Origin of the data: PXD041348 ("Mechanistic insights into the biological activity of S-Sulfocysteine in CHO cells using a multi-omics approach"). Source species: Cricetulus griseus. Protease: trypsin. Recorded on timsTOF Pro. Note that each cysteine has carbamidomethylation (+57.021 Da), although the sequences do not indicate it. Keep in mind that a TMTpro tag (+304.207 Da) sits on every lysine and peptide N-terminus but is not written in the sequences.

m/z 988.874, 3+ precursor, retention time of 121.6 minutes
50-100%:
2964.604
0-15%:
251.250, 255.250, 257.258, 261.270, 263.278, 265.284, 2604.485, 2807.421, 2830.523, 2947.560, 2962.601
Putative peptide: GITVTAYSPLGSPNRPWAKPED (0.60)
Precursor neutral mass: 2963.600 Da
Assigned peaks: 2964.604 (precursor)